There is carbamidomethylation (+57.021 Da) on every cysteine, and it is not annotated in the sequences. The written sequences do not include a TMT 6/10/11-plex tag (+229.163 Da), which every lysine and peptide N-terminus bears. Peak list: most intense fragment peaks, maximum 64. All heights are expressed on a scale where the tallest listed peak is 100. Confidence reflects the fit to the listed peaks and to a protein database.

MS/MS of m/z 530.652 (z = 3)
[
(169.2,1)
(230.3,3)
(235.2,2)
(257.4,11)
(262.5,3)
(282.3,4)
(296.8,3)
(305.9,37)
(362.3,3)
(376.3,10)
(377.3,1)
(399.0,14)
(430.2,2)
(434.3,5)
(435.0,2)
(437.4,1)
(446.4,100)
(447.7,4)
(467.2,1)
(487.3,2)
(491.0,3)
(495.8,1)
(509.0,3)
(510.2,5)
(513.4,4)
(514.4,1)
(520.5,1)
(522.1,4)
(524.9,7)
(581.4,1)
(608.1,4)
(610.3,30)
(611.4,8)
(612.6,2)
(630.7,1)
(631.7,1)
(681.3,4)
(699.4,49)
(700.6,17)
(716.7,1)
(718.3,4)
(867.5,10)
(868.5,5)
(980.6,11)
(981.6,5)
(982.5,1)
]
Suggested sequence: TVGPDPALPHK
Assignment confidence: 0.99
Not ruled out: -
Calculated monoisotopic mass: 1588.9343 Da
Share of listed intensity explained: 86%
Cleavages seen: 8 of 10
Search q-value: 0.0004
Protein: tRNA (guanine(26)-N(2))-dimethyltransferase (PAPYR_1774, A0ABQ8UWD1)
Protein positions: 306-316
Protein's organism: Paratrimastix pyriformis
Measured neutral mass: 1588.934 Da
Residues whose order the peaks leave open: T1-V2, P4-D5
Peaks accounted for:
[
(169.2,1) (n/a)
(230.3,3) (n/a)
(235.2,2) (n/a)
(257.4,11) (y2 2+)
(262.5,3) (n/a)
(282.3,4) (n/a)
(296.8,3) (n/a)
(305.9,37) (y3 2+)
(362.3,3) (y4 2+)
(376.3,10) (y1)
(377.3,1) (y1 M+1)
(399.0,14) (b6 2+)
(430.2,2) (b2)
(434.3,5) (b7 2+)
(435.0,2) (n/a)
(437.4,1) (n/a)
(446.4,100) (y6 2+)
(447.7,4) (n/a)
(467.2,1) (n/a)
(487.3,2) (b3)
(491.0,3) (b8 2+)
(495.8,1) (n/a)
(509.0,3) (n/a)
(510.2,5) (n/a)
(513.4,4) (y2)
(514.4,1) (y2 M+1)
(520.5,1) (n/a)
(522.1,4) (n/a)
(524.9,7) (precursor-H2O 3+)
(581.4,1) (n/a)
(608.1,4) (b10 2+)
(610.3,30) (y3)
(611.4,8) (y3 M+1)
(612.6,2) (n/a)
(630.7,1) (n/a)
(631.7,1) (n/a)
(681.3,4) (n/a)
(699.4,49) (b5)
(700.6,17) (b5 M+1)
(716.7,1) (n/a)
(718.3,4) (n/a)
(867.5,10) (b7)
(868.5,5) (b7 M+1)
(980.6,11) (b8)
(981.6,5) (b8 M+1)
(982.5,1) (n/a)
]

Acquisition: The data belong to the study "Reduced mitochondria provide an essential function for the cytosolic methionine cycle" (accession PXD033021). Species: Paratrimastix pyriformis. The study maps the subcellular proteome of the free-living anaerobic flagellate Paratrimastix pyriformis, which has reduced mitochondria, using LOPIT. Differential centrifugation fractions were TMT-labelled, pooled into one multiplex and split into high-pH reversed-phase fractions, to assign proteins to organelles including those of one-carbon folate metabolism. Sample details: material: cells; tmt channels: differential centrifugation subcellular fractions (LOPIT). The sample was digested using trypsin. Note that the data were acquired on Orbitrap Fusion with CID fragmentation. MS2 resolution: low (0.5 m/z tolerance).